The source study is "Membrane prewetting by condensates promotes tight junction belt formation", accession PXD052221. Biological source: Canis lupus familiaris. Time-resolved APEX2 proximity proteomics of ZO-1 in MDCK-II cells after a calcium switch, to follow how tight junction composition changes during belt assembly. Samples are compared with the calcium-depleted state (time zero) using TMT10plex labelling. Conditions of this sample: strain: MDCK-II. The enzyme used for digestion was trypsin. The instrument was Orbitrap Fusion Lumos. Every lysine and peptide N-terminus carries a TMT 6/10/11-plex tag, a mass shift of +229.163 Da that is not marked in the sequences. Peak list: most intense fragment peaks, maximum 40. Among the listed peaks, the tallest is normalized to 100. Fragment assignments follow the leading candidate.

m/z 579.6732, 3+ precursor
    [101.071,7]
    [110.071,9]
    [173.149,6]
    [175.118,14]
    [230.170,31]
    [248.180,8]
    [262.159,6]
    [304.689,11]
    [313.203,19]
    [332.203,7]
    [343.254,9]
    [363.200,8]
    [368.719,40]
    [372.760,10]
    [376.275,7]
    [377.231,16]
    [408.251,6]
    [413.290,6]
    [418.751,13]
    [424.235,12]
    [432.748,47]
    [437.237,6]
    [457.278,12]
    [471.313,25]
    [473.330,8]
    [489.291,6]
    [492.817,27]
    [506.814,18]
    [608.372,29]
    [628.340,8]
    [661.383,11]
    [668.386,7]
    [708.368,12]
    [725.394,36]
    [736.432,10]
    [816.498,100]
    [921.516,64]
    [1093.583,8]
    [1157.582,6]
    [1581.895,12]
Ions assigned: 175.118 = y1; 628.340 = y5; 725.394 = y6; 363.200 = y6 2+; 921.516 = y8; 816.498 = b3; 457.278 = b4 2+; 506.814 = b5 2+; 668.386 = b8 2+; 708.368 = y6-NH3; 437.237 = int PPEL; 230.170 = whole tag
Possible identities:
1. NKDPVPPELNR: 99%
Mods: only the fixed ones
Calculated monoisotopic mass: 1735.9987 Da
Precursor mass error: -0.5 ppm
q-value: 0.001